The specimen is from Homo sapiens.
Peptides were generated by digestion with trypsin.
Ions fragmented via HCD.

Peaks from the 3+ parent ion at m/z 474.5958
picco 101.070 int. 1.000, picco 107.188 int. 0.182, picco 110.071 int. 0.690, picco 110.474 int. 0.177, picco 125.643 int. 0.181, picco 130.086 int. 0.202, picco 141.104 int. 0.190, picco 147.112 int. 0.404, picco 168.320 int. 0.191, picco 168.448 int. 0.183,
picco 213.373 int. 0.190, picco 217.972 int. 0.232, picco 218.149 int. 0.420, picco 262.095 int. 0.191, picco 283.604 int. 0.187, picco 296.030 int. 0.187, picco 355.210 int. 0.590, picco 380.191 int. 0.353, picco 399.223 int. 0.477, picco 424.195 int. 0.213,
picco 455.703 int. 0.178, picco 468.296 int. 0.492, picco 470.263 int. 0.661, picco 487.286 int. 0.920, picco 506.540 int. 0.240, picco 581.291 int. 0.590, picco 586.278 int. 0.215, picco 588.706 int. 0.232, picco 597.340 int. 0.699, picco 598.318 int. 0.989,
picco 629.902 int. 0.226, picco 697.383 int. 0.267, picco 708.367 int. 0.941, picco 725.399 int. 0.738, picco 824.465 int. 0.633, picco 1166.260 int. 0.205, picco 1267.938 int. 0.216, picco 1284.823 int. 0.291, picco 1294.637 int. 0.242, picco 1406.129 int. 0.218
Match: [+42.0106]-KLDAQVQELHAK
Chance of being right: 0.99
PTMs: acetylation on the N-terminus
Chemical formula: C62H104N18O20
Theoretical neutral mass: 1420.7674 Da
Explained intensity: 65%
From protein: Myosin-10 (MYH10, P35580)
Protein positions: 1256-1267
Protein's organism: Homo sapiens
Neutral mass: 1420.766 Da
Order not shown by the fragments: K1-D3
Matched peaks:
101.070: imm. Q
110.071: imm. H
130.086: y1-NH3
147.112: y1
218.149: y2
355.210: y3
380.191: internal ELH
399.223: b3
468.296: y4
470.263: b4
581.291: b5-NH3
597.340: y5
598.318: b5
697.383: b6
708.367: y6-NH3
725.399: y6
824.465: y7